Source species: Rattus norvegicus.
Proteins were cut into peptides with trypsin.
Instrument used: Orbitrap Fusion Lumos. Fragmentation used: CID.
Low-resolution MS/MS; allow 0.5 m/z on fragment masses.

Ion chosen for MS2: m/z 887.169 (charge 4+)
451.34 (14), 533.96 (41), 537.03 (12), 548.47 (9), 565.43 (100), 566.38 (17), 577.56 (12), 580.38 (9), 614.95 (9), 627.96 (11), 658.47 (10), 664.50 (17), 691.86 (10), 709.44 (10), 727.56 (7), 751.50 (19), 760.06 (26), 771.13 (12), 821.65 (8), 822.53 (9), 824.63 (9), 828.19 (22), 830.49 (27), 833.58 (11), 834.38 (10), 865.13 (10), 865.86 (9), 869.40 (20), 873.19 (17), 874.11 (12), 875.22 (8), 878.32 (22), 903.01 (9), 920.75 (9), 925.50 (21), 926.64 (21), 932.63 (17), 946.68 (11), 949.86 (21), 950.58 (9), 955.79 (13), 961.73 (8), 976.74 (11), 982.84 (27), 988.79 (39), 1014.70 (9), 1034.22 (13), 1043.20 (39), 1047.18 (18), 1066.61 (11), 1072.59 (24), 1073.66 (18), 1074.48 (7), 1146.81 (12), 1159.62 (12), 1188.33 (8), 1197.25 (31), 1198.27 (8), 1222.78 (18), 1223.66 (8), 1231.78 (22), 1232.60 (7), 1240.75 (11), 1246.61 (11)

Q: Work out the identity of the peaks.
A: 451.34 [y(1) +K[TMTpro]], 565.43 [y(2) +N], 664.50 [y(3) +V], 751.50 [y(4) +S], 822.53 [y(5) +A], 1066.61 [y(7) +PM[Oxidation]], 533.96 [y(7)++], 577.56 [y(8)++ +S], 691.86 [y(10)++ +QT], 727.56 [y(11)++ +A], 771.13 [y(12)++ +S], 828.19 [y(13)++ +N], 1014.70 [y(16)++ +EDE], 1043.20 [y(17)++ +G], 580.38 [b(2) +[TMTpro]-FQ], 709.44 [b(3) +E], 925.50 [b(5) +SE], 1072.59 [b(6) +F], 1159.62 [b(7) +S], 1246.61 [b(8) +S], 946.68 [b(14)++], 1047.18 [b(16)++ +NS], 1146.81 [b(18)++ +AQ], 1197.25 [b(19)++ +T], 1240.75 [b(20)++ +S], 1188.33 [b(19)-H2O++], 566.38 [y(2) M+1], 1073.66 [b(6) M+1]

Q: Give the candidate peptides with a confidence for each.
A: [TMTpro]-FQESEFSSSQGEDENSAQTSPM[Oxidation]ASVNK[TMTpro]
Est. probability: 99%

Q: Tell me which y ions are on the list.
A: y1, y2, y3, y4, y5, y7, y8, y10, y11, y12, y13, y16 and y17.

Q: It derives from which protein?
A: Family with sequence similarity 169, member A (Fam169a, A0A8I6G2A6), residues 343 to 369.

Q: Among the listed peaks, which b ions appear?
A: b2, b3, b5, b6, b7, b8, b14, b16, b18, b19 and b20.

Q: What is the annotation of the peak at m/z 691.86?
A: That's y(10)++ at m/z 691.86, in other words the last 10 residues (QTSPMASVNK), charge 2+.